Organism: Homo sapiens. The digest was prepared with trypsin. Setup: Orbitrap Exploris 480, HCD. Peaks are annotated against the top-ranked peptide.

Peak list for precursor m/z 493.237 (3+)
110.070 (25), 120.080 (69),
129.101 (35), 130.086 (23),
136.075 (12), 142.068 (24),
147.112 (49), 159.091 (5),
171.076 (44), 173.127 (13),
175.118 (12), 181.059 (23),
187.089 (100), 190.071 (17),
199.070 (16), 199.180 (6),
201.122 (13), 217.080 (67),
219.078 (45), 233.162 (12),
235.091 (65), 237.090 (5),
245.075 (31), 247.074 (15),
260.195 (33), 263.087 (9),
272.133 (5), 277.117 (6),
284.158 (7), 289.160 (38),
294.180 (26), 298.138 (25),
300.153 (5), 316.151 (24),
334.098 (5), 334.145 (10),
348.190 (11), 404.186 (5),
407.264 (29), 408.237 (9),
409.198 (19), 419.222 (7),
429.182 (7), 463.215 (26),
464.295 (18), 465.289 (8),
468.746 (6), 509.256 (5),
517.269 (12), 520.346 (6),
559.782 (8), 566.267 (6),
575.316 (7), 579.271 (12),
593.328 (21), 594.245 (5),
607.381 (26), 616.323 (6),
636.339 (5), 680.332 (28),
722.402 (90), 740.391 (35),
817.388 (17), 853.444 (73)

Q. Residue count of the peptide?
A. Number of residues: 12.

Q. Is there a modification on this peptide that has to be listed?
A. Nope.

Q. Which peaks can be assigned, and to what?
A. 175.12 = y1 +R, 289.16 = y2 +N, 404.19 = y3 +D, 517.27 = y4 +L, 680.33 = y5 +Y, 817.39 = y6 +H, 409.20 = y6^2+, 509.26 = y8^2+ +SL, 559.78 = y9^2+ +T, 616.32 = y10^2+ +L, 247.07 = b2 +DM, 272.13 = y2-17, 219.08 = a2, 110.07 = H immonium, 136.08 = Y immonium

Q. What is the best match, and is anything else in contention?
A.
1. DMLTSLHYLDNR 99%
Probably mixed in: MMDSLFLK (2+, m/z 492.75): 147.11 = y1, 260.20 = y2, 263.09 = b2, 407.26 = y3, 520.35 = y4, 607.38 = y5, 722.40 = y6, 853.44 = y7